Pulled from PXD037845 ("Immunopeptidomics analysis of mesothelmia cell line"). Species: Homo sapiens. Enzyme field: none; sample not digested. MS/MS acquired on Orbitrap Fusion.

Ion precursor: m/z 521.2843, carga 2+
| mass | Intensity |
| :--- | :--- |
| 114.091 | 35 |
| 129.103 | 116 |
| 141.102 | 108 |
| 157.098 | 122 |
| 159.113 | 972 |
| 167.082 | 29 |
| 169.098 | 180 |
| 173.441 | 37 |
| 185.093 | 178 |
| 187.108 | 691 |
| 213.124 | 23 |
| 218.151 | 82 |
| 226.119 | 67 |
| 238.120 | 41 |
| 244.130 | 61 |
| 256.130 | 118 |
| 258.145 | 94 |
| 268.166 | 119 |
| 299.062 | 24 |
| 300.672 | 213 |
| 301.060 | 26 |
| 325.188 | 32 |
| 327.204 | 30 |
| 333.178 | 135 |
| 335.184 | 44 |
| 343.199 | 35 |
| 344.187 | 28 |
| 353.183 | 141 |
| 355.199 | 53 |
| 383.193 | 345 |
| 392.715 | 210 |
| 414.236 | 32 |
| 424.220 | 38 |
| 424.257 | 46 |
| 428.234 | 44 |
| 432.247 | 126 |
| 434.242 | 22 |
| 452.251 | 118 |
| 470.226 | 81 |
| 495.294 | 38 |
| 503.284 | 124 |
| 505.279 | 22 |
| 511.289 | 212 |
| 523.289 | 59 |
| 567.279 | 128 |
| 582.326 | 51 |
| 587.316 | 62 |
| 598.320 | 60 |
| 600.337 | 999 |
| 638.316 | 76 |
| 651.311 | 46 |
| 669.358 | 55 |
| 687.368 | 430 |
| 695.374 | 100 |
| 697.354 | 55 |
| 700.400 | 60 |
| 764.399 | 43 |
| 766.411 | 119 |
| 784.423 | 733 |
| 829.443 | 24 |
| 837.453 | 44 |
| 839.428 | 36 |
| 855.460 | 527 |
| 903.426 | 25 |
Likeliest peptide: SVAPSPAVDKA (confident)
PTMs: none | Chemical formula: C45H76N12O16 | Theoretical neutral mass: 1040.5502 Da | Precursor mass error: +3.7 ppm | Share of listed intensity explained: 85% | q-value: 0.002 | From protein: Lysine-specific demethylase 5C (KDM5C, P41229) | Location: 959-969 | Taxon: Homo sapiens
Fragment assignments: 157.098 = PS-CO internal | 159.113 = a2 | 167.082 = PS-H2O internal | 169.098 = b2-H2O | 185.093 = PS internal | 187.108 = b2 | 218.151 = y2 | 238.120 = APS-H2O internal | 244.130 = DK internal | 256.130 = APS internal | 258.145 = b3 | 268.166 = VAP internal | 300.672 = y6^2 | 327.204 = a4 | 333.178 = y3 | 335.184 = y7-H2O^2 | 343.199 = VDK internal | 344.187 = y7^2 | 353.183 = APSP internal | 355.199 = b4 | 383.193 = PAVD internal | 392.715 = y8^2 | 414.236 = y4-H2O | 424.220 = b5-H2O | 428.234 = y9^2 | 432.247 = y4 | 452.251 = PSPAV internal | 503.284 = y5 | 511.289 = PAVDK internal | 567.279 = PSPAVD internal | 582.326 = y6-H2O | 600.337 = y6 | 669.358 = y7-H2O | 687.368 = y7 | 766.411 = y8-H2O | 784.423 = y8 | 837.453 = y9-H2O | 855.460 = y9